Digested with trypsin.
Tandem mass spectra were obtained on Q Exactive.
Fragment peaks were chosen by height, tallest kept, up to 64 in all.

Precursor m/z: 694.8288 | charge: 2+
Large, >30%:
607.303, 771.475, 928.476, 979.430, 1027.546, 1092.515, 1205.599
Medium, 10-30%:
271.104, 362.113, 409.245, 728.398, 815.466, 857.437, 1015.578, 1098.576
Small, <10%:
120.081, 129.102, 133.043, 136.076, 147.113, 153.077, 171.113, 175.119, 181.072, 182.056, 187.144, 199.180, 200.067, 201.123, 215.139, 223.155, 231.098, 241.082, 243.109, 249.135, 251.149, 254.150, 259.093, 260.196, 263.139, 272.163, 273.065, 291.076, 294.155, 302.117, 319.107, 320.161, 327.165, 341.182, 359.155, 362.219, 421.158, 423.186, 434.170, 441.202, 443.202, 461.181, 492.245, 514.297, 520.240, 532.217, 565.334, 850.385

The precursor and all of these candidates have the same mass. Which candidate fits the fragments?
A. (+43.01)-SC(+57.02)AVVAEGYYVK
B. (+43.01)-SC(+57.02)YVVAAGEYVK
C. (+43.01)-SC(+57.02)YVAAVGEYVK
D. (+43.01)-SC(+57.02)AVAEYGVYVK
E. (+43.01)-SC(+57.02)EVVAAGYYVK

Answer: D, (+43.01)-SC(+57.02)AVAEYGVYVK. The number of matched b and y ions is 8 for A, 4 for B, 4 for C, 12 for D and 4 for E.

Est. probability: 0.90
Labelled peaks:
y8 928.476
y9 1027.546
y10 1098.576
y6 728.398
b3 362.113
y7 857.437
y3 409.245
y5 565.334
b2-H2O 273.065
b4 461.181
b2 291.076
y1 147.113
int YGV 320.161
y1-H2O 129.102
b5 532.217
Imm-Y 136.076
Imm-C(cam) 133.043